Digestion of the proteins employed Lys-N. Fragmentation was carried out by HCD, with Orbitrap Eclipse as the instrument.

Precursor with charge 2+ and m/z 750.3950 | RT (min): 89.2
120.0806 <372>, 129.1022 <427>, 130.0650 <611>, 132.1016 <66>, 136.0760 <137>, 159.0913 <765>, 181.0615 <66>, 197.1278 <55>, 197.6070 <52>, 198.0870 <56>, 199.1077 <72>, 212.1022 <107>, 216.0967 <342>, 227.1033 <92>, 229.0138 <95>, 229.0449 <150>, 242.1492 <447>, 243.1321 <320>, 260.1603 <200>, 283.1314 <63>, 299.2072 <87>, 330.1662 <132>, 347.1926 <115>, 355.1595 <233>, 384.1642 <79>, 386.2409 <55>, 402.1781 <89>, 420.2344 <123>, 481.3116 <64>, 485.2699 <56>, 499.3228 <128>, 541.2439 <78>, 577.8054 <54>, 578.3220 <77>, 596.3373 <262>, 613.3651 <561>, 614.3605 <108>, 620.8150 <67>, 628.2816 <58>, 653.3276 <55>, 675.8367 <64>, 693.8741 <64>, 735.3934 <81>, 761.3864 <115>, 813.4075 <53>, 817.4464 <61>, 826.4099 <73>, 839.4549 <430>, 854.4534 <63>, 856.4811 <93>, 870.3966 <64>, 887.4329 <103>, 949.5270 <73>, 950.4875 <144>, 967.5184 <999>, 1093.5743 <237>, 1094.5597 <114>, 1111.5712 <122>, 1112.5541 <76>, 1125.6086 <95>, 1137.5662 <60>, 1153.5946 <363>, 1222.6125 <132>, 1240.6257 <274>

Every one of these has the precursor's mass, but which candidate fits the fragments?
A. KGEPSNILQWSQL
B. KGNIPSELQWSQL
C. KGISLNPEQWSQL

Option: C; peptide: KGISLNPEQWSQL.

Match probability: 99%
Assigned peaks: [(132.1016, "y1"), (260.1603, "y2"), (347.1926, "y3"), (887.4329, "y7"), (299.2072, "b3"), (386.2409, "b4"), (499.3228, "b5"), (613.3651, "b6"), (839.4549, "b8"), (420.2344, "b8 2+"), (967.5184, "b9"), (1153.5946, "b10"), (1240.6257, "b11"), (620.8150, "b11 2+"), (242.1492, "y2-H2O"), (243.1321, "y2-NH3"), (330.1662, "y3-NH3"), (870.3966, "y7-NH3"), (481.3116, "b5-H2O"), (596.3373, "b6-NH3"), (950.4875, "b9-NH3"), (1222.6125, "b11-H2O"), (675.8367, "b12-H2O 2+"), (1125.6086, "a10"), (198.0870, "int(SQ-H2O)"), (199.1077, "int(PE-CO)"), (212.1022, "int(NP)"), (216.0967, "int(SQ)"), (227.1033, "int(PE)"), (355.1595, "int(PEQ)"), (384.1642, "int(QWS-H2O)"), (402.1781, "int(QWS)"), (159.0913, "imm(W)")]